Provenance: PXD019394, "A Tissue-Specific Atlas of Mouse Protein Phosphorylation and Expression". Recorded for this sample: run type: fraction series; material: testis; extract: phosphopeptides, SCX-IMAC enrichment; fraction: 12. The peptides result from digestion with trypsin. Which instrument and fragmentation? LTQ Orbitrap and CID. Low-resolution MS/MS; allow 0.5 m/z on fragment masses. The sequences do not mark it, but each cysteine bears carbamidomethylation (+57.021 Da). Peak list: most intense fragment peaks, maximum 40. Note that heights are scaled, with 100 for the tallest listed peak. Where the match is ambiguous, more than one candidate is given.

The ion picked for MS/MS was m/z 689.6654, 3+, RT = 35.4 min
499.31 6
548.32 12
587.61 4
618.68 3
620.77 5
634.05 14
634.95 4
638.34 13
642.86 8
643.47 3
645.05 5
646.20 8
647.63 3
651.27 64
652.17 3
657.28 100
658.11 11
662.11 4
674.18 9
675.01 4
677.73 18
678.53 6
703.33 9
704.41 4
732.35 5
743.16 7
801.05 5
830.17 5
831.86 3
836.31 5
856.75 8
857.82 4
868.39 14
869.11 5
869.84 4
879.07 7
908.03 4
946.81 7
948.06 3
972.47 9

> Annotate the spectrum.
646.20 y5+, 548.32 y9++, 732.35 y13++, 703.33 b8+, 972.47 b11+, 908.03 y18-H3PO4++, 634.05 y12-H3PO4++ or y11++, 638.34 y18+++ or y19-H3PO4+++, 657.28 parent-H3PO4+++, 704.41 b8+ 13C

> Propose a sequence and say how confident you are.
GPGVGVHVPATPQGS(ph)PMKDR
Estimated probability: 0.98

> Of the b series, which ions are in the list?
b8 and b11.

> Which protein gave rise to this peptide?
Tubulin-specific chaperone cofactor E-like protein (Tbcel, Q8C5W3), residues 27 to 46.

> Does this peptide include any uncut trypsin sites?
After K18; 1 in total.

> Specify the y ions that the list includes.
y5, y9 and y13.